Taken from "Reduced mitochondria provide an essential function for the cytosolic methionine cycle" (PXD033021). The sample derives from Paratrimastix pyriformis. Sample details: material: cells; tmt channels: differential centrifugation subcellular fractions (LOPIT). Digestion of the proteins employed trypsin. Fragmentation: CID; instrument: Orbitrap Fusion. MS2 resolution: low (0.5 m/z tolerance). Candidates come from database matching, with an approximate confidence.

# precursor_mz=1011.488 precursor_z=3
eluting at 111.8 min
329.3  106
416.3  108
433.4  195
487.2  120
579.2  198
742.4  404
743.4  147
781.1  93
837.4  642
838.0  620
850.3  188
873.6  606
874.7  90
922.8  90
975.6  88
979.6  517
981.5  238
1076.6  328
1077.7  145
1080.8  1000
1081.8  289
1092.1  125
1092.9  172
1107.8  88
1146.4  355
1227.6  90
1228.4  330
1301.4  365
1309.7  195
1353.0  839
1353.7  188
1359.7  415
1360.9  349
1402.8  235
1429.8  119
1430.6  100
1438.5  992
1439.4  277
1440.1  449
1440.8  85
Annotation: 433.4 y2, 850.3 y5, 979.6 y6, 1076.6 y7, 781.1 y11++, 837.4 y12++, 1080.8 y16++, 1146.4 y17++, 1353.0 y20++, 329.3 b1, 416.3 b2, 579.2 b3, 742.4 b4, 873.6 b5, 1359.7 b9, 1092.1 b16++, 743.4 b4 M+1, 874.7 b5 M+1, 1077.7 y7 M+1
Top candidate: (+229.16)-VSYYMPC(+57.02)NDLWAARPEC(+57.02)QEGK(+229.16), 0.99
PTMs: a TMT 6/10/11-plex tag on the N-terminus, carbamidomethylation on C7, carbamidomethylation on C17 and a TMT 6/10/11-plex tag on K21 | Formula: C127[13C]8H204N32[15N]2O39S3 | Intensity explained: 54% | Backbone bonds with an ion: 11 of 20 | From protein: Hect e3 ubiquitin (PAPYR_5914, A0ABQ8UIW6) | Protein positions: 252-272